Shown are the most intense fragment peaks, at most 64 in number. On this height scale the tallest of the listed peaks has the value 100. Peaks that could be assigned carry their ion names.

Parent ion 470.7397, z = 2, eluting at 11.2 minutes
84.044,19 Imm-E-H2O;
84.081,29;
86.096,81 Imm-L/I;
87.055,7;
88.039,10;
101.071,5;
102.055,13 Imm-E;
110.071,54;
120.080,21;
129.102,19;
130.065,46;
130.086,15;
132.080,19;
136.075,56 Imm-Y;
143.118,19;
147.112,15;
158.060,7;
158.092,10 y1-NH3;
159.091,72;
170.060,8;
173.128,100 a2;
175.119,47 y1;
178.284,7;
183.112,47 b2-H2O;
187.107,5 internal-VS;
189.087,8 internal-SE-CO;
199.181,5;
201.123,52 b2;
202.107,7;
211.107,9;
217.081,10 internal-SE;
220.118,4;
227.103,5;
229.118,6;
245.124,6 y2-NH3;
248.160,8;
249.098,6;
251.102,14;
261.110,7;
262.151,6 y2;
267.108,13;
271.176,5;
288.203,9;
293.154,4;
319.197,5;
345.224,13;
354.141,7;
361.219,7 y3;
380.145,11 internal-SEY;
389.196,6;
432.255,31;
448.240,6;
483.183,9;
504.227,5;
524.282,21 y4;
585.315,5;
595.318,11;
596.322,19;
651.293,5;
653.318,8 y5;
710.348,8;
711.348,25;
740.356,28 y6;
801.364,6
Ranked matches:
* SLSEYVSR - confident
PTMs: none; Formula: C40H65N11O15; Mass error: -1.4 ppm; Matched intensity: 47%; Cleavages seen: 6 of 7; From protein: Heat shock protein HSP 90-beta (HSP90AB1, P08238); Position in protein: 468-475; Peptide ends: one end was not made by the enzyme; Stretches of unproven order: S1-L2

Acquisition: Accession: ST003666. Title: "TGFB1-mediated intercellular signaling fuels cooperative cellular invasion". Sample from Homo sapiens. The sample: material: conditioned medium; strain: leader subpopulation. The protein sample was treated with trypsin for digestion. The peptide ions were fragmented by HCD; the mass spectrometer was Thermo Orbitrap Fusion Lumos Tribrid.